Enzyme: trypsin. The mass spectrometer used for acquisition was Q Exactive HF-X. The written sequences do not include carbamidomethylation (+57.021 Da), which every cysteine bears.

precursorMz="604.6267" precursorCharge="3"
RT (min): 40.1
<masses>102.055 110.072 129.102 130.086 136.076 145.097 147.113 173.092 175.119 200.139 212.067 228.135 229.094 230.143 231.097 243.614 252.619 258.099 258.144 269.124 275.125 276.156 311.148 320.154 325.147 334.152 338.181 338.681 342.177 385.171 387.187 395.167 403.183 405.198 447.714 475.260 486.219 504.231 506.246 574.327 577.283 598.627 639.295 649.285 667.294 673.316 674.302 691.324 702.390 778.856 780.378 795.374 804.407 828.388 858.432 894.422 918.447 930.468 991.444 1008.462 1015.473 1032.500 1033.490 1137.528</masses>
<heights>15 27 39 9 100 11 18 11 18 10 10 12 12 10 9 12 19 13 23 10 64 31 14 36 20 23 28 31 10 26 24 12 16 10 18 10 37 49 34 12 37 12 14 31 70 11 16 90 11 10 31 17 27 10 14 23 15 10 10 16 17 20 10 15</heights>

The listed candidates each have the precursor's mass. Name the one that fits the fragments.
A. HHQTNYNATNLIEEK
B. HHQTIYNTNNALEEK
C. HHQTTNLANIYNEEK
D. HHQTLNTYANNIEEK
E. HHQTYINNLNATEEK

E, that is, HHQTYINNLNATEEK.

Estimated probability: 99%
Fragment ions:
m/z 102.06: imm(E)
m/z 110.07: imm(H)
m/z 129.10: y1-18
m/z 130.09: y1-17
m/z 136.08: imm(Y)
m/z 145.10: int. AT-28
m/z 147.11: y1
m/z 173.09: int. AT
m/z 200.14: int. IN-28
m/z 228.14: int. IN
m/z 229.09: int. NN
m/z 231.10: int. TE
m/z 243.61: b4-18^2
m/z 252.62: b4^2
m/z 258.14: y2-18
m/z 275.13: b2
m/z 276.16: y2
m/z 325.15: b5-18^2
m/z 334.15: b5^2
m/z 342.18: int. INN
m/z 385.17: b3-18
m/z 387.19: y3-18
m/z 403.18: b3
m/z 405.20: y3
m/z 447.71: b7^2
m/z 486.22: b4-18
m/z 504.23: b4
m/z 506.25: y4
m/z 577.28: y5
m/z 598.63: parent-18^3
m/z 639.30: a5
m/z 649.29: b5-18
m/z 667.29: b5
m/z 673.32: y6-18
m/z 674.30: y6-17
m/z 691.32: y6
m/z 780.38: b6
m/z 804.41: y7
m/z 894.42: b7
m/z 918.45: y8
m/z 991.44: b8-17
m/z 1008.46: b8
m/z 1015.47: y9-17
m/z 1032.50: y9